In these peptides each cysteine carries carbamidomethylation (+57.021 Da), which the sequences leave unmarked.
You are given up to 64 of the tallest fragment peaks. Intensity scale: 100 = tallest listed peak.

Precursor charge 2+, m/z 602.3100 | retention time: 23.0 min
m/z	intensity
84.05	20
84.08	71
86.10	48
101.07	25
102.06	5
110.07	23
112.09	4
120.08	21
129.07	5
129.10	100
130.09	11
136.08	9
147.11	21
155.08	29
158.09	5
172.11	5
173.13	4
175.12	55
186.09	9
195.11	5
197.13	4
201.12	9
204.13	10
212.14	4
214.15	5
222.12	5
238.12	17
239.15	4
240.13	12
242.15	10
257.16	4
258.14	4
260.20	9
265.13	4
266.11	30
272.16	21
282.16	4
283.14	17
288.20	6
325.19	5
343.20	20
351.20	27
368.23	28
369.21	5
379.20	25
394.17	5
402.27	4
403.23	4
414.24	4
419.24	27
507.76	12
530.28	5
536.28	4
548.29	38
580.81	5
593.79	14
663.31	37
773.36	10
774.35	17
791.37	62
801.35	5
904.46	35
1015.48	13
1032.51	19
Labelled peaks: imm(K-NH3) at 84.08, y6 at 791.37, y1 at 175.12, imm(L/I) at 86.10, y4 at 548.29, y5 at 663.31, y7 at 904.46, y3 at 419.24, imm(Q) at 101.07, imm(E-H2O) at 84.05, y8 at 1032.51, b2-NH3 at 283.14, y6-NH3 at 774.35, p-NH3^2+ at 593.79, y8-NH3 at 1015.48, y8-H2O^2+ at 507.76, y6-H2O at 773.36, y2 at 288.20, y4-H2O at 530.28, imm(E) at 102.06, y1-NH3 at 158.09, b1 at 172.11, b2-H2O at 282.16, imm(R-NH3) at 112.09
ID: [Carbamyl]-KQLQDEMLR
Estimated confidence: 0.99
Could also be: n/a
PTMs: carbamylation on the N-terminus
Elemental formula: C49H86N16O17S
Monoisotopic mass: 1202.6078 Da
Source protein: Prelamin-A/C (LMNA, P02545)
Protein positions: 181-189
Protein's organism: Homo sapiens
Residues whose order the peaks leave open: none

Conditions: Biological source: Homo sapiens. Conditions of this sample: material: lung tissue; clinical group: adjacent non-tumor lung; method: label-free LC-MS/MS, Q Exactive, basic reversed-phase fractionation; fraction: bRPLC fraction 03. Protease: trypsin. Fragmented by HCD.